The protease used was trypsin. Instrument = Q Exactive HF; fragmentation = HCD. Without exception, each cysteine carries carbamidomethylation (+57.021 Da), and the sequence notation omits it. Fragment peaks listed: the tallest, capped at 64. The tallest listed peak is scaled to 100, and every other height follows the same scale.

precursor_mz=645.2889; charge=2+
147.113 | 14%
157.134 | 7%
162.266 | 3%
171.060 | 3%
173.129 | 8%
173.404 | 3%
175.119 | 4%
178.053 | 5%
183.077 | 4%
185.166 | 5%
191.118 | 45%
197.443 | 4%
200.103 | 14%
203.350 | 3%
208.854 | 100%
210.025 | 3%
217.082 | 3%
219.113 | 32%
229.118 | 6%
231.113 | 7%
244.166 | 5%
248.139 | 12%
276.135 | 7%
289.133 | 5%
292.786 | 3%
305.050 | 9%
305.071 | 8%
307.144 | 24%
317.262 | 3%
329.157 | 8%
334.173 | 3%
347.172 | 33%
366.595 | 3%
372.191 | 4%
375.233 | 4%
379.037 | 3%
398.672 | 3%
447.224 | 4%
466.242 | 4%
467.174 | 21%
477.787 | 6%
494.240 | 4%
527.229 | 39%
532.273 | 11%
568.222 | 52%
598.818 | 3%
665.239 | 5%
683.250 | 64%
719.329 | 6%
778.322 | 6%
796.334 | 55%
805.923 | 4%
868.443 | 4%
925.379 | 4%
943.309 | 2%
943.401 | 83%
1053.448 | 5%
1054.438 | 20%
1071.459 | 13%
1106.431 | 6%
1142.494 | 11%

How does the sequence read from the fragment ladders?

Since the precursor at m/z 645.2889 has charge 2+, its neutral mass is 1288.563 Da.

y series, read from the C-terminus, beginning at water plus a proton (19.018):
y1 147.113: +128.095 = K
y2 307.144: +160.031 = C(+57.02)
y3 467.174: +160.030 = C(+57.02)
y4 568.222: +101.048 = T
y5 683.250: +115.028 = D
y6 796.334: +113.084 = L/I
y7 943.401: +147.067 = F
y8 1071.459: +128.058 = Q
y9 1142.494: +71.035 = A
Step from the last y ion to MH+: 147.08 = F

b ladder from the N-terminus, baseline proton = 1.007:
b2 219.113: +218.106 = tentatively A + F, order unknown
b3 347.172: +128.059 = Q
b4 494.240: +147.068 = F

The spectrum matches FAQFLDTCCK, whose calculated mass is 1288.558 Da. The masses do not tell L from I, so that choice is not read from the ladders.

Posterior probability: 0.99
Annotation:
147.113: y1+
307.144: y2+
467.174: y3+
568.222: y4+
683.250: y5+
796.334: y6+
398.672: y6++
943.401: y7+
1071.459: y8+
1142.494: y9+
219.113: b2+
347.172: b3+
494.240: b4+
289.133: y2-H2O+
665.239: y5-H2O+
778.322: y6-H2O+
1053.448: y8-H2O+
1054.438: y8-NH3+
527.229: y8-H2O++
191.118: a2+
466.242: a4+
200.103: int. AQ
217.082: int. DT
229.118: int. LD
248.139: int. QF-CO
276.135: int. QF